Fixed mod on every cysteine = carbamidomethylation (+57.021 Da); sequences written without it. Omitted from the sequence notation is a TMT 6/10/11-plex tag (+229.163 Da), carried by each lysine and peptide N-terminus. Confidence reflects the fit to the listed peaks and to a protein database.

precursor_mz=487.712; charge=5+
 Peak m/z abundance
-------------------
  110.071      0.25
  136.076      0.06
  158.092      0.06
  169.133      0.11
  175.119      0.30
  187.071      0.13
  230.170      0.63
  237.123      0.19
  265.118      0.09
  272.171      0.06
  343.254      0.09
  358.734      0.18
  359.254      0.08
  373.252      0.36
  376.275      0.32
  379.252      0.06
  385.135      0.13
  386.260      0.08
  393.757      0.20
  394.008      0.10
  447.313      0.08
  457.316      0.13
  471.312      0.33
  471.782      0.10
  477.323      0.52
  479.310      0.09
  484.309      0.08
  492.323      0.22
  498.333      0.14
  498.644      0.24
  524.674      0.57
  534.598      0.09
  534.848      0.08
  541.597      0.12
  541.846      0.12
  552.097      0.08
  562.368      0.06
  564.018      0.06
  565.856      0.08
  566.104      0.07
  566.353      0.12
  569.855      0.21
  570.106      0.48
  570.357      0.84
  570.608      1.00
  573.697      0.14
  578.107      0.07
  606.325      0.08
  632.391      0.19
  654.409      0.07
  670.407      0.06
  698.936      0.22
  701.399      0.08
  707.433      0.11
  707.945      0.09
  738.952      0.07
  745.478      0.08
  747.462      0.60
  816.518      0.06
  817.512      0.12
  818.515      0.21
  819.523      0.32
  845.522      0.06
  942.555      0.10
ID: SAKPVPPKPESKPR
Reliability: 99%
Alternative assignments: none in contention
Chemical formula: C100[13C]16H196N24[15N]4O27 | Cleavages seen: 7 of 13 | Source protein: High mobility group nucleosome-binding domain-containing protein 3 (Hmgn3, Q9DCB1) | Residues: 31-44 | Residues whose order the peaks leave open: S1-K3, P4-V5, P7-K8, P9-E10, S11-K12
Labelled peaks: tag ion (230.170), y9 2+ (747.462), b3 2+ (373.252), b5 2+ (471.312), y1 (175.119), y9 3+ (498.644), y8 2+ (698.936), y4 2+ (358.734), b8 3+ (498.333), b10 3+ (573.697), y6 2+ (471.782), y6 (942.555), precursor-NH3 5+ (484.309), y9-NH3 2+ (738.952), y2 (272.171), y1-NH3 (158.092), y11 2+ (845.522), y11 3+ (564.018)

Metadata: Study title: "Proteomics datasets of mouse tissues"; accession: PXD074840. Taxonomy: Mus musculus. Sample conditions: strain: C57BL/6N; sex: male and female mixed in TMT set. Proteins were cut into peptides with trypsin. Data were collected with HCD fragmentation on Orbitrap Exploris 240.